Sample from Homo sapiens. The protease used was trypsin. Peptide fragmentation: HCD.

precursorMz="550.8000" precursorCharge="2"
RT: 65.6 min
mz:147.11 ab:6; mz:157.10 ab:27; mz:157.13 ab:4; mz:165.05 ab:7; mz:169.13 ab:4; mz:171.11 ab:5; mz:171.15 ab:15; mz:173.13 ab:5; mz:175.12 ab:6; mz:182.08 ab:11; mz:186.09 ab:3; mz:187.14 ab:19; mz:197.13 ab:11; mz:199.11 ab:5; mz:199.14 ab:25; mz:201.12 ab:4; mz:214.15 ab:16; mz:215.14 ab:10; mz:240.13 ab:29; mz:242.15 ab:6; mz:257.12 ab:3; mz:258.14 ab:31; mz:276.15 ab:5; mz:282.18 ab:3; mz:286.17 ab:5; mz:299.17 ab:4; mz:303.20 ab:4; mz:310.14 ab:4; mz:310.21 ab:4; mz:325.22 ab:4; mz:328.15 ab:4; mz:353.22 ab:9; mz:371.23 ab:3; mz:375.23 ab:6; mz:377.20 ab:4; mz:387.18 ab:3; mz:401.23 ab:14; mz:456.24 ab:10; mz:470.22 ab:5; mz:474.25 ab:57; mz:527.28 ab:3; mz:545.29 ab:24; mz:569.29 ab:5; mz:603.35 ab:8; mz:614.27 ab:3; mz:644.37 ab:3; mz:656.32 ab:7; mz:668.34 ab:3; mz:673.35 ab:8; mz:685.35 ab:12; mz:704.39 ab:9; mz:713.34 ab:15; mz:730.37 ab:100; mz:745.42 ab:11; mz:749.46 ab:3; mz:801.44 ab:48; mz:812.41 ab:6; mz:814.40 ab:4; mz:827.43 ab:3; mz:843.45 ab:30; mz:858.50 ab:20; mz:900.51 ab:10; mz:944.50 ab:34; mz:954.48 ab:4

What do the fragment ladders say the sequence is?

A neutral mass of 1099.585 Da follows from the precursor at m/z 550.8000 with charge 2+.

We read the y series from the C-terminus, starting from water plus a proton (19.018):
y1 147.11: +128.09 = K
y2 276.15: +129.04 = E
y3 377.20: +101.05 = T
y4 474.25: +97.05 = P
y5 545.29: +71.04 = A
y6 673.35: +128.06 = Q
y7 730.37: +57.02 = G
y8 843.45: +113.08 = L/I
y9 944.50: +101.05 = T
The last y ion falls 156.09 short of MH+, which corresponds to tentatively R, or G + V, order unknown

Series: b; read from: N-terminus; start: a proton (1.007):
b(n) 157.10: +156.09 = tentatively R, or G + V, order unknown
b(n) 258.14: +101.04 = T
b(n) 371.23: +113.09 = L/I
b(n) 954.48: +583.25 = an open gap
Remaining mass between the last b ion and MH+ - H2O: 128.10 = K

So far the sequence reads {156.09}TLGQAPTEK, with masses in place of the unread parts. L stands for leucine or isoleucine, which have the same mass.

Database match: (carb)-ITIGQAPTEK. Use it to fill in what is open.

156.09 Da is (carb)-I, whose residues add up to 156.090.
Whole peptide: calculated 1099.587 Da, measured 1099.585.

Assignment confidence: 99%
Interpreted peaks: 147.11 [y1] | 157.10 [b1] | 171.11 [int. IG] | 186.09 [int. GQ] | 187.14 [int. TI-28] | 197.13 [int. TI-18] | 199.11 [int. PT] | 215.14 [int. TI] | 240.13 [b2-18] | 257.12 [int. GQA] | 258.14 [b2] | 276.15 [y2] | 299.17 [int. IGQ] | 310.14 [int. PTE-18] | 328.15 [int. PTE] | 353.22 [b3-18] | 371.23 [b3] | 377.20 [y3] | 456.24 [y4-18] | 474.25 [y4] | 527.28 [y5-18] | 545.29 [y5] | 656.32 [y6-17] | 673.35 [y6] | 713.34 [y7-17] | 730.37 [y7] | 843.45 [y8] | 944.50 [y9] | 954.48 [b9]